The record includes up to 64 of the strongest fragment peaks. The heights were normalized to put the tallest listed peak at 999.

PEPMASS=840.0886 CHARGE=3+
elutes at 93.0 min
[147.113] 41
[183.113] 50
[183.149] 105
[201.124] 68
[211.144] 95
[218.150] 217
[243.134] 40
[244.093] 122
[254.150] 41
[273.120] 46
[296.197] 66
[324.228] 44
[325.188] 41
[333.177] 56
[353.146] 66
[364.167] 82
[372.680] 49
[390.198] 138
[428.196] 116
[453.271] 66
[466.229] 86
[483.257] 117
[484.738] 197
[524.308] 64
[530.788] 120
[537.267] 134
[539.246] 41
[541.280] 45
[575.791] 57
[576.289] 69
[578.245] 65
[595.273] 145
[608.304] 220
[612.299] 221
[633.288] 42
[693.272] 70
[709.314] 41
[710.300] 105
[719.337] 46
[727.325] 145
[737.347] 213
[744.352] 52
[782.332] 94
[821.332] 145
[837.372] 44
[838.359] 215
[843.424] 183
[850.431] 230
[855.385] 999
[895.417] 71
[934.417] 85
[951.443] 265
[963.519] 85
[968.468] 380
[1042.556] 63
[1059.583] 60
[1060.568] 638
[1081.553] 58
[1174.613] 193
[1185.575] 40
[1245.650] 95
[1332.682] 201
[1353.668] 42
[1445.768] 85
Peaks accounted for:
147.113: y(1) +K
218.150: y(2) +A
333.177: y(3) +N(+0.98)
390.198: y(4) +G
537.267: y(5) +F
608.304: y(6) +A
737.347: y(7) +E
850.431: y(8) +L
963.519: y(9) +L
1060.568: y(10) +P
530.788: y(10)^2+
1174.613: y(11) +N
1245.650: y(12) +A
201.124: y(2)-NH3
719.337: y(7)-H2O
1042.556: y(10)-H2O
483.257: b(5)-CH4SO
612.299: b(6)-CH4SO
727.325: b(7)-CH4SO
855.385: b(8)-CH4SO
968.468: b(9)-CH4SO
1081.553: b(10)-CH4SO
244.093: int. GN(+0.98)A
324.228: int. PLL
325.188: int. NPL
453.271: int. PLLE
524.308: int. PLLEA
Peptide call: M(+15.99)QGTLEDQIIQANPLLEAFGN(+0.98)AK
P(correct): 98%
Modifications: oxidation on M1 and deamidation on N21
Backbone bonds with an ion: 12 of 22
Protein match: Myosin, heavy polypeptide 13, skeletal muscle (Myh13, B1AR69)
Observed mass: 2517.244 Da
Stretches of unproven order: M1-Q11

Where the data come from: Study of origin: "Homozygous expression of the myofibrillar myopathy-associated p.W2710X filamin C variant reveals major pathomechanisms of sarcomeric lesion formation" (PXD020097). Material from Mus musculus was analysed. The study examines homozygous knock-in mice carrying the myofibrillar myopathy-associated filamin C p.W2711X truncation to uncover mechanisms of sarcomeric lesion formation. Type I and type II fibers were laser-microdissected from soleus muscle of homozygous and wild-type mice and compared by label-free spectral-counting proteomics. Conditions of this sample: material: soleus muscle fiber sarcoplasm, laser-microdissected; extract: tryptic digest. Digestion protease: trypsin. The instrument was Q Exactive.